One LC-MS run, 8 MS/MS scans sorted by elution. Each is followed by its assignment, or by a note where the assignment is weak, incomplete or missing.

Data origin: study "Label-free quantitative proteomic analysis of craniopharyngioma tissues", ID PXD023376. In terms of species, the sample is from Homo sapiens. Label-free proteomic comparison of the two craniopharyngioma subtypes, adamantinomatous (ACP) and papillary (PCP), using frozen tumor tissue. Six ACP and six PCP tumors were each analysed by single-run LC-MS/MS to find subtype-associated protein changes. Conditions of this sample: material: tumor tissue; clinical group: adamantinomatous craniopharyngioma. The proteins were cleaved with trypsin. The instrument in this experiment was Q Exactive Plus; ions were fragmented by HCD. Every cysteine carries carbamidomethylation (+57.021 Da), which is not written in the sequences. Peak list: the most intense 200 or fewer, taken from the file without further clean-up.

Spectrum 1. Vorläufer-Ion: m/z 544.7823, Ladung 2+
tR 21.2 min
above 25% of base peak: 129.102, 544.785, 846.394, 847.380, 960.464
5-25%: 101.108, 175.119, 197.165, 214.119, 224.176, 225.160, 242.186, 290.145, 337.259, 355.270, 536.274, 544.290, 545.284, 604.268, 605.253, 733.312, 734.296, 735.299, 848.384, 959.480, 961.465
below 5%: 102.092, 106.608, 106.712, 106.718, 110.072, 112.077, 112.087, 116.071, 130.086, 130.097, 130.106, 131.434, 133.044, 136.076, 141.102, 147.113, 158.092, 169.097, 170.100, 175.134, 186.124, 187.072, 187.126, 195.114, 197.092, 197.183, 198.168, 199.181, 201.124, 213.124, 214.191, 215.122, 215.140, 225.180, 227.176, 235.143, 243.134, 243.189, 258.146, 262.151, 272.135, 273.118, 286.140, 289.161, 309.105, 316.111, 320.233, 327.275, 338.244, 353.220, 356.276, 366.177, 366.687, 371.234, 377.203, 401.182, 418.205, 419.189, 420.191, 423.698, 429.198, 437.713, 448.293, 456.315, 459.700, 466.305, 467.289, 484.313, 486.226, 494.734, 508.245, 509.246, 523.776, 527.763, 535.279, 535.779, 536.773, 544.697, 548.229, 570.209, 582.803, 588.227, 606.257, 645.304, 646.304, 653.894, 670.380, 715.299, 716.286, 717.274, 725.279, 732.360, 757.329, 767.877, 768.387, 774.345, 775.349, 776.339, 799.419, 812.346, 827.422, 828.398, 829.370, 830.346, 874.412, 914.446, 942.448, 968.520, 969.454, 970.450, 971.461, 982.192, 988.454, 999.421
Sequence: KLLEGEEN[Deamidated]R (high)
Modified residues: deamidation on N8
Calculated mass: 1087.5510 Da
Precursor mass error: -0.8 ppm
Bond coverage: 8 of 8
Species: Homo sapiens
Order not fixed by the main ion series: none
Marked peaks:
101.108 a1
112.087 immonium R-NH3
158.092 y1-NH3
175.119 y1
187.072 int EG
199.181 int LL-CO
214.191 a2
215.140 int LE-CO
224.176 b2-H2O
225.160 b2-NH3
225.180 b2-H2O 13C
227.176 int LL
242.186 b2
243.134 int LE
243.189 b2 13C
272.135 y2-H2O
273.118 y2-NH3
290.145 y2
316.111 int EGE
327.275 a3
337.259 b3-H2O
338.244 b3-NH3
355.270 b3
356.276 b3 13C
401.182 y3-H2O
419.189 y3
420.191 y3 13C
429.198 int LEGE
456.315 a4
466.305 b4-H2O
467.289 b4-NH3
484.313 b4
535.779 prec-H2O 2+
536.274 prec-NH3 2+
536.773 prec-NH3 2+ 13C
544.785 prec 2+
545.284 prec 2+ 13C
548.229 y4
588.227 y5-NH3
605.253 y5
606.257 y5 13C
670.380 b6
716.286 y6-H2O
717.274 y6-NH3
734.296 y6
735.299 y6 13C
799.419 b7
829.370 y7-H2O
830.346 y7-NH3
847.380 y7
848.384 y7 13C
914.446 b8
942.448 y8-H2O
960.464 y8
961.465 y8 13C

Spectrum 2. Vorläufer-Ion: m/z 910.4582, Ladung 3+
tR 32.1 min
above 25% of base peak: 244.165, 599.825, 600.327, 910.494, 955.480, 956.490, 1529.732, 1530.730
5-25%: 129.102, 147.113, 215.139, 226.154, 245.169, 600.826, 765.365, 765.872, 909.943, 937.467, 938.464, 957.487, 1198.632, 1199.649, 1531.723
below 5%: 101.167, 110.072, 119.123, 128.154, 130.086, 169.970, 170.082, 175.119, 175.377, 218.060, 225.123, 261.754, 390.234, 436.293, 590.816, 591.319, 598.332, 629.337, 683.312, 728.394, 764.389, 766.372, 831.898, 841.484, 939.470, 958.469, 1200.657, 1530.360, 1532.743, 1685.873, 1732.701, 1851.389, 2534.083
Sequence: no confident match

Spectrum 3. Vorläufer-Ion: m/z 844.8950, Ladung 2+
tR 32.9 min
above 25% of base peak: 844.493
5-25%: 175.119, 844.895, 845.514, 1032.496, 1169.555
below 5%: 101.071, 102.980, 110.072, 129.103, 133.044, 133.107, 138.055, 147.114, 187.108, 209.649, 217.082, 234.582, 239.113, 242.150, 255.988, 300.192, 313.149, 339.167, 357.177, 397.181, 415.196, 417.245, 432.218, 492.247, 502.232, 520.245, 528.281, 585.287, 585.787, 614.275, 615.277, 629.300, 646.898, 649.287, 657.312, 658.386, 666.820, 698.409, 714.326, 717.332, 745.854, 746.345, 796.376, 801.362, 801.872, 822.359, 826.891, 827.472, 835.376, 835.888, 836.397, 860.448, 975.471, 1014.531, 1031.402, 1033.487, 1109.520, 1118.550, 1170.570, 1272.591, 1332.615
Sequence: PTGTYHGDSDLQLER (high)
Modified residues: none
Calculated mass: 1687.7802 Da
Precursor mass error: -2.8 ppm
Bond coverage: 11 of 14
Order not fixed by the main ion series: S9-D10, L11-Q12, L13-E14
Marked peaks:
101.071 immonium Q
110.072 immonium H
175.119 y1
242.150 int LQ
339.167 b4-H2O
357.177 b4
417.245 y3
492.247 a5
502.232 b5-H2O
520.245 b5
528.281 y4-NH3
585.287 y10 2+
585.787 y10 2+ 13C
629.300 a6
657.312 b6
658.386 y5
666.820 y11 2+
714.326 b7
717.332 y12 2+
745.854 y13 2+
796.376 y14 2+
835.888 prec-H2O 2+
836.397 prec-H2O 2+ 13C
844.895 prec 2+
860.448 y7
975.471 y8
1031.402 b10
1032.496 y9
1169.555 y10
1332.615 y11

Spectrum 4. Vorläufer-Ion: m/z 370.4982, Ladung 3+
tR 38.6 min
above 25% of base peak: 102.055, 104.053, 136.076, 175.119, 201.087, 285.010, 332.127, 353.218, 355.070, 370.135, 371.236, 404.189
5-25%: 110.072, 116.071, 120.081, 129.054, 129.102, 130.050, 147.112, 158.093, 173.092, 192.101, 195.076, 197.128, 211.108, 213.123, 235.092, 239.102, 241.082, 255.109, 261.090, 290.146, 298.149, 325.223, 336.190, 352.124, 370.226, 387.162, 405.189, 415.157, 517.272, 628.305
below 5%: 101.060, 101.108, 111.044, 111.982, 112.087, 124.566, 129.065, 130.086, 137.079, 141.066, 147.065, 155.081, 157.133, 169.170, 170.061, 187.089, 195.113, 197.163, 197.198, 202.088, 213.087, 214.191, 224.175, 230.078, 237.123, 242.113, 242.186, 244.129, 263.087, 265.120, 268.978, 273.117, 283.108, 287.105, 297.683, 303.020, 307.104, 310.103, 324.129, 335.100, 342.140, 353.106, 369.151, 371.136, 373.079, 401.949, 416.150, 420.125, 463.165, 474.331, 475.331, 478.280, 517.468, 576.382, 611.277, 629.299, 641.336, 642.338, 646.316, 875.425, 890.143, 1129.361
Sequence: AEMMELNDR isolated at M+1 (high)
Modified residues: none
Calculated mass: 1107.4689 Da
Bond coverage: 7 of 8
Species: Homo sapiens
Order not fixed by the main ion series: A1-E2
Marked peaks:
102.055 immonium E
104.053 immonium M
112.087 immonium R-NH3
158.093 y1-NH3
173.092 a2
175.119 y1
201.087 b2
273.117 y2-NH3
290.146 y2
332.127 b3
387.162 y3-NH3
404.189 y3
405.189 y3 13C
463.165 b4
517.272 y4
628.305 y5-H2O
646.316 y5

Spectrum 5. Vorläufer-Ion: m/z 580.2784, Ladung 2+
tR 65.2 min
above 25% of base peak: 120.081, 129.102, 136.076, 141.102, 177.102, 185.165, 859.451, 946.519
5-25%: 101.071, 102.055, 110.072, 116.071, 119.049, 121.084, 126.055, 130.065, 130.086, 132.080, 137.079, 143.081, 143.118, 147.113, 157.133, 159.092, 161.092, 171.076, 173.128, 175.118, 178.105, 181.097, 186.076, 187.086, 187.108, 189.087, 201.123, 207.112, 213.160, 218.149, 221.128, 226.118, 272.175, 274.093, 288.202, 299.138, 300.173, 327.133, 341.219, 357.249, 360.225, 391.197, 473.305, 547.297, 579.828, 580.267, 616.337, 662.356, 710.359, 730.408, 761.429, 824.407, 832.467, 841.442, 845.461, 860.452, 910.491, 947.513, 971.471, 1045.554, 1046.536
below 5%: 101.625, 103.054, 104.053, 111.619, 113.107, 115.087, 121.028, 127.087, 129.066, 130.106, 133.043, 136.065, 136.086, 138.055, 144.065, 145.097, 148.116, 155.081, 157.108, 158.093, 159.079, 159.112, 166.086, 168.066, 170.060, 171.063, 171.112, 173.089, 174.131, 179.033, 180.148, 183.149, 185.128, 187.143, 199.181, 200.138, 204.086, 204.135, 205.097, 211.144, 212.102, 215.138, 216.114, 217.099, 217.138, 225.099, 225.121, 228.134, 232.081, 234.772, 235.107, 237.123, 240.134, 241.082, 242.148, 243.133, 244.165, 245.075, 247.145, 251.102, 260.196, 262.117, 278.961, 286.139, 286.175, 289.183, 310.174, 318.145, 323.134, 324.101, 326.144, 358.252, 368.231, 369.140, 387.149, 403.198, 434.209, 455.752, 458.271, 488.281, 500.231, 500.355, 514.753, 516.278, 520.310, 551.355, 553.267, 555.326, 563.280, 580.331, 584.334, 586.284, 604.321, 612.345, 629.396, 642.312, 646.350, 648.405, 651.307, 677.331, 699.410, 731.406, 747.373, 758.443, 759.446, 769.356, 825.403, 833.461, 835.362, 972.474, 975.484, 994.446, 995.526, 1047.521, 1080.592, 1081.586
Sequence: STFNYRPGAF (fairly high)
Modified residues: none
Calculated mass: 1158.5458 Da
Precursor mass error: -3.1 ppm
Bond coverage: 7 of 9
Species: Homo sapiens
Order not fixed by the main ion series: S1-T2, P7-G8
Marked peaks:
120.081 immonium F
121.084 immonium F 13C
136.076 immonium Y
137.079 immonium Y 13C
161.092 a2
166.086 y1
171.076 b2-H2O
189.087 b2
226.118 int PGA
237.123 y2
318.145 b3-H2O
391.197 y4
547.297 y5
710.359 y6
769.356 b6
824.407 y7
825.403 y7 13C
971.471 y8
972.474 y8 13C

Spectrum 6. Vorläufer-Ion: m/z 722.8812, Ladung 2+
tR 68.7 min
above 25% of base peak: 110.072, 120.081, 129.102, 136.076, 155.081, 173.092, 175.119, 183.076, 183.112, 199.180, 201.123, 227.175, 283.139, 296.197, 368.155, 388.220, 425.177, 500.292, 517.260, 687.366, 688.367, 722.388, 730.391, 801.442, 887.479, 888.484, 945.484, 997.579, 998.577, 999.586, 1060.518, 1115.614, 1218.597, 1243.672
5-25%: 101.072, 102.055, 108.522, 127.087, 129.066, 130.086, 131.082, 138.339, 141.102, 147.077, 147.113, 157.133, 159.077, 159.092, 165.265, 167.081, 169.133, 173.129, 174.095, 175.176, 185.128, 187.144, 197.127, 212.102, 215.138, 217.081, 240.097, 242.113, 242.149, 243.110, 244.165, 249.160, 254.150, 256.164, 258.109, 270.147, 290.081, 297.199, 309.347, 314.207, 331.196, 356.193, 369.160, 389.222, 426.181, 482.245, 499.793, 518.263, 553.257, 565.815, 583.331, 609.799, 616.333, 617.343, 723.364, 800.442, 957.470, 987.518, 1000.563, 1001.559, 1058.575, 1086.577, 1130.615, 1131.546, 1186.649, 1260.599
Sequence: LLSADGSAFSLAHR (high)
Modified residues: none
Calculated mass: 1443.7470 Da
Precursor mass error: +0.6 ppm
Bond coverage: 9 of 13
Species: Homo sapiens
Order not fixed by the main ion series: S10-H13
Marked peaks:
110.072 immonium H
120.081 immonium F
175.119 y1
199.180 a2
227.175 b2
296.197 b3-H2O
297.199 b3-H2O 13C
314.207 b3
583.331 y5
609.799 y12 2+
730.391 y6
801.442 y7
888.484 y8
945.484 y9
1060.518 y10
1131.546 y11
1218.597 y12

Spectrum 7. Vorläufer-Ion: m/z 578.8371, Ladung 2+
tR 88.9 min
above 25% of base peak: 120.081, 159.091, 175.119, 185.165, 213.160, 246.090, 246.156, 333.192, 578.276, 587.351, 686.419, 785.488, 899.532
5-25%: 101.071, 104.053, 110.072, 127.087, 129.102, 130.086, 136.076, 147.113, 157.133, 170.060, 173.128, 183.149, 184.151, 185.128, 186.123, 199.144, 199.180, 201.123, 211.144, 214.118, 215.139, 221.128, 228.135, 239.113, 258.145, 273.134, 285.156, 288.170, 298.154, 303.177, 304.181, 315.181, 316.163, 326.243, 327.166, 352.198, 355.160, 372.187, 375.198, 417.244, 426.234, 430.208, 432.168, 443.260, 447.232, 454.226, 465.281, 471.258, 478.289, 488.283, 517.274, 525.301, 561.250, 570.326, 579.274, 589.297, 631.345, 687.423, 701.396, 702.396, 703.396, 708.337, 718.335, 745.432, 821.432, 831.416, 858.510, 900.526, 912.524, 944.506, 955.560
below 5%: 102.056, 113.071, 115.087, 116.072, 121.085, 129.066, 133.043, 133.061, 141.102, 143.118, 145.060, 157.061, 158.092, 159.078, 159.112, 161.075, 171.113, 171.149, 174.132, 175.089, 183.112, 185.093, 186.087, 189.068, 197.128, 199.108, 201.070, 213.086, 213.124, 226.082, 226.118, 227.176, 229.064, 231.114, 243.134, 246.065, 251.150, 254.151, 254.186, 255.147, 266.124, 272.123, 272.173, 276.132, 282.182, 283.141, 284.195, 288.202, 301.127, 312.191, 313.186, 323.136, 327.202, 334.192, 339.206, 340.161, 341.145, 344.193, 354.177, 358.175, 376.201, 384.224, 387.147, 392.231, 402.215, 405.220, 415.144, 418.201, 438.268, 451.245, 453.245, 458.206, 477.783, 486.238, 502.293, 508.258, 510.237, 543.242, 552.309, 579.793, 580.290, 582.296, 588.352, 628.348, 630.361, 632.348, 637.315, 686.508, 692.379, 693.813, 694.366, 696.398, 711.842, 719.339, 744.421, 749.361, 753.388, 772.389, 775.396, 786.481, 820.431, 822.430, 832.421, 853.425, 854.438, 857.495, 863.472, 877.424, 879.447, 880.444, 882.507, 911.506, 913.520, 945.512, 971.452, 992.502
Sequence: SGLNVVVLEAR (high)
Modified residues: none
Calculated mass: 1155.6612 Da
Precursor mass error: -1.3 ppm
Bond coverage: 9 of 10
Species: Homo sapiens
Order not fixed by the main ion series: S1-G2
Marked peaks:
102.056 immonium E
145.060 b2
158.092 y1-NH3
175.119 y1
246.156 y2
258.145 b3
285.156 int GLN
313.186 int NVV
327.202 int LNV
344.193 a4
354.177 b4-H2O
355.160 b4-NH3
358.175 y3-NH3
372.187 b4
375.198 y3
376.201 y3 13C
384.224 int GLNV
443.260 a5
453.245 b5-H2O
454.226 b5-NH3
471.258 b5
488.283 y4
552.309 b6-H2O
570.326 b6
587.351 y5
588.352 y5 13C
686.419 y6
687.423 y6 13C
785.488 y7
882.507 y8-NH3
899.532 y8

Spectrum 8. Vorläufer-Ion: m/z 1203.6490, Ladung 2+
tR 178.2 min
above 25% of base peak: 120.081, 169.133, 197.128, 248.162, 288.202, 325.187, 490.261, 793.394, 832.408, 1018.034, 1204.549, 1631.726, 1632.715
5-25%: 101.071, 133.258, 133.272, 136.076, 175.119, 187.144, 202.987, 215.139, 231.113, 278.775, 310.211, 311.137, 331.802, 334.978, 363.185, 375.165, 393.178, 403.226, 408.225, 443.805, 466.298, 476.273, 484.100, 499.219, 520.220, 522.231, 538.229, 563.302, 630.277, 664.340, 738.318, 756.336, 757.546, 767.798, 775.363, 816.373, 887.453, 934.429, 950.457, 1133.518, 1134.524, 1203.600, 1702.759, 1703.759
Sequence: ITIPVQTFSN[Deamidated]LQIRETSLDTK isolated at M+1 (low); else ITIPVQ[Deamidated]TFSNLQIRETSLDTK isolated at M+1 (very low); else ITIPVQTFSNLQ[Deamidated]IRETSLDTK isolated at M+1 (very low); else ITIPVQTFSNLQIRETSLDTK isolated at M+2 (very low)
Species: Homo sapiens
Marked peaks (top candidate):
101.071 immonium Q
120.081 immonium F
187.144 a2
197.128 b2-H2O
215.139 b2
248.162 y2
310.211 b3-H2O
325.187 int PVQ
363.185 y3
476.273 y4
563.302 y5
664.340 y6
793.394 y7